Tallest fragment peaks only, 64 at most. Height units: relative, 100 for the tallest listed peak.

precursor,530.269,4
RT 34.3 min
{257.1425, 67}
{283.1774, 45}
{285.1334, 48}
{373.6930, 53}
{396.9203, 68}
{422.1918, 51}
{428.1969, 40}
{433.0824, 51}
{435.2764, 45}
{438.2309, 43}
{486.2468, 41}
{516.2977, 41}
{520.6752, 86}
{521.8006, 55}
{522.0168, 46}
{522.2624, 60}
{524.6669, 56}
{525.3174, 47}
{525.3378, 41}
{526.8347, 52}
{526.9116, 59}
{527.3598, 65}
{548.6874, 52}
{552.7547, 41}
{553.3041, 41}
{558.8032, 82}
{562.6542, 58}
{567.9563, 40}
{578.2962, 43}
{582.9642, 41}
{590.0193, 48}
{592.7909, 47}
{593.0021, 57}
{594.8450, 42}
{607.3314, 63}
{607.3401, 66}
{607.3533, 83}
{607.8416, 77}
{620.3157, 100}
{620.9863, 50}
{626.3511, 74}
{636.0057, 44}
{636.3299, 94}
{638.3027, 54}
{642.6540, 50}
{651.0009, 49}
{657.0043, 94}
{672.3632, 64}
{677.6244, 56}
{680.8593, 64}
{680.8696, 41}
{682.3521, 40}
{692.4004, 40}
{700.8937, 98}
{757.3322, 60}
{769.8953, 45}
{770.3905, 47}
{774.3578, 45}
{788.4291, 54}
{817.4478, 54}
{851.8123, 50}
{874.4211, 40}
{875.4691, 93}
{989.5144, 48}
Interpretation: M[Oxidation]QIMTHFPGAISDKIYIH
Est. probability: 50%
Other contenders: MQIM[Oxidation]THFPGAISDKIYIH (prob. 35%)
Too few site-determining ions to place the modification firmly.
Source protein: D-beta-hydroxybutyrate dehydrogenase, mitochondrial (Bdh1, Q80XN0) | Protein positions: 326-343 | Taxon: Mus musculus | Neutral mass: 2117.047 Da
Fragment matches (first sequence): y6 788.4291 | y7 875.4691 | y7(2+) 438.2309 | y10(2+) 558.8032 | y11(2+) 607.3314 | y12(2+) 680.8696 | y12-NH3(2+) 672.3632

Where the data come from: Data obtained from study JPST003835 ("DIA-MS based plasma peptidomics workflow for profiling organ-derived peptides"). In terms of species, the sample is from Mus musculus. The sample: material: liver; extract: endogenous peptide extract. The spectra come from peptides that were not subjected to protease digestion. The spectra were recorded on timsTOF HT.